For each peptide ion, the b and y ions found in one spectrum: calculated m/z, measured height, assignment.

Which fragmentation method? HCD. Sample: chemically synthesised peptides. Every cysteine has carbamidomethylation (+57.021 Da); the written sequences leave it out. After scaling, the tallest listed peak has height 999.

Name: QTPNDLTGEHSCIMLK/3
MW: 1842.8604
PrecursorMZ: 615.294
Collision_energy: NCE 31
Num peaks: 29
147.113 686 y1
230.114 435 b2
260.197 333 y2
327.166 55 b3
391.237 180 y3
441.209 21 b4
444.725 210 y7++
504.321 28 y4
509.246 22 y8++
537.757 197 y9++
588.281 308 y10++
590.765 9 b11++
644.823 190 y11++
664.352 79 y5
702.336 202 y12++
727.322 50 b13++
751.384 367 y6
759.358 342 y13++
807.884 999 y14++
827.389 26 b8
849.385 17 b15++
858.408 17 y15++
888.443 220 y7
1017.486 39 y8
1074.507 212 y9
1175.555 294 y10
1340.554 4 b12
1403.666 15 y12
1517.709 32 y13

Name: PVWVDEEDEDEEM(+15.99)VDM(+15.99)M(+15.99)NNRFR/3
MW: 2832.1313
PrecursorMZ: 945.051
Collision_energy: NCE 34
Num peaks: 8
175.119 374 y1
197.128 999 b2
383.208 469 b3
482.276 58 b4
726.346 34 b6
855.388 104 b7
989.882 53 y15++
1214.485 78 b10

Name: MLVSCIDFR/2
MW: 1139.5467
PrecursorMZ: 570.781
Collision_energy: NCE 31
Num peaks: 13
175.119 821 y1
245.132 999 b2
322.187 694 y2
344.200 54 b3
399.184 65 y6++
437.214 145 y3
550.298 108 y4
591.263 17 b5
704.347 54 b6
710.329 228 y5
797.361 996 y6
896.429 820 y7
1009.514 107 y8

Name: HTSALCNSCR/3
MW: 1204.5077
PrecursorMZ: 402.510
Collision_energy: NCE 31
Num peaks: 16
175.119 234 y1
199.095 16 b4++
211.594 18 y3++
239.114 205 b2
255.637 50 b5++
326.146 79 b3
335.150 145 y2
348.631 28 y5++
397.183 999 b4
422.182 393 y3
436.190 32 b8++
510.267 494 b5
536.225 924 y4
670.298 36 b6
696.255 323 y5
784.341 11 b7

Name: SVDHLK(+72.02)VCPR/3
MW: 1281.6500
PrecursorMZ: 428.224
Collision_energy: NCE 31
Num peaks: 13
136.589 18 y2++
175.119 914 y1
187.108 658 b2
220.100 44 b4++
272.172 999 y2
376.701 96 b6++
439.194 249 b4
552.278 424 b5
598.316 38 y9++
752.394 238 b6
851.462 84 b7
981.530 4 y7
1195.625 19 y9

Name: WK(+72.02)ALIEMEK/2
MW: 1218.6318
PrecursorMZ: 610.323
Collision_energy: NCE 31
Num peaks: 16
147.113 238 y1
276.155 166 y2
387.203 380 b2
407.196 279 y3
407.229 28 b6++
458.240 148 b3
517.284 12 y8++
536.238 249 y4
571.324 57 b4
649.323 212 y5
684.408 23 b5
762.407 258 y6
813.451 37 b6
833.444 999 y7
944.491 3 b7
1033.560 324 y8

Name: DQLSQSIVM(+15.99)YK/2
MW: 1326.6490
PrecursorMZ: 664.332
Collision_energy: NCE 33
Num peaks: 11
147.113 385 y1
244.093 999 b2
310.176 121 y2
357.177 128 b3
444.209 41 b4
457.212 231 y3
556.280 143 y4
756.396 231 y6
884.455 97 y7
971.487 339 y8
1084.571 178 y9

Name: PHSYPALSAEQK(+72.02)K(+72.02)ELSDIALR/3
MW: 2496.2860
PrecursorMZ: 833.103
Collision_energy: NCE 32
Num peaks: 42
118.063 10 b2++
175.119 614 y1
235.119 383 b2
243.111 15 b4++
288.203 260 y2
294.179 4 y5++
322.151 95 b3
327.156 79 b6++
359.240 504 y3
383.698 22 b7++
427.214 82 b8++
462.732 17 b9++
472.324 363 y4
485.214 156 b4
558.817 59 y9++
582.267 52 b5
587.351 296 y5
591.283 17 b11++
653.304 150 b6
658.875 11 y10++
674.383 801 y6
691.341 75 b12++
722.904 61 y11++
766.388 276 b7
787.467 815 y7
791.399 44 b13++
853.420 117 b8
855.920 105 b14++
912.462 66 b15++
916.510 999 y8
924.457 72 b9
1007.047 48 y17++
1053.500 92 b10
1070.034 35 b18++
1116.626 556 y9
1181.559 218 b11
1200.624 13 y20++
1316.742 223 y10
1381.675 99 b12
1444.801 42 y11
1573.843 21 y12
1581.791 21 b13

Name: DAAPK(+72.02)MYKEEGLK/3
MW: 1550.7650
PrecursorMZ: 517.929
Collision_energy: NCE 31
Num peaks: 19
147.113 502 y1
159.113 40 y3++
187.071 999 b2
258.108 87 b3
260.197 82 y2
317.218 129 y3
355.161 78 b4
555.277 47 b5
575.304 104 y5
599.313 141 y9++
647.839 728 y10++
683.358 178 y11++
686.318 6 b6
703.398 268 y6
718.876 2 y12++
866.462 94 y7
997.502 125 y8
1106.519 37 b9
1197.618 56 y9

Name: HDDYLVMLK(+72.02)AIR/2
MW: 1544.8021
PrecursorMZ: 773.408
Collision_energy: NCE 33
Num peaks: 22
175.119 243 y1
253.093 812 b2
288.203 53 y2
359.240 92 y3
368.120 454 b3
508.320 12 y8++
531.183 353 b4
559.356 140 y4
644.267 259 b5
672.440 190 y5
743.336 177 b6
803.481 625 y6
874.376 73 b7
902.549 743 y7
987.460 31 b8
1015.633 565 y8
1178.697 587 y9
1187.577 23 b9
1258.614 27 b10
1293.724 897 y10
1371.698 12 b11
1408.750 999 y11

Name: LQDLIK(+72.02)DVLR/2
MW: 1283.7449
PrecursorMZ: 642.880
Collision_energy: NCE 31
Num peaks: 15
175.119 339 y1
242.150 361 b2
288.203 70 y2
357.177 441 b3
387.271 62 y3
408.253 22 y6++
464.795 30 y7++
470.261 65 b4
502.298 289 y4
586.338 62 y9++
702.414 592 y5
815.499 211 y6
928.583 325 y7
1043.609 999 y8
1171.668 50 y9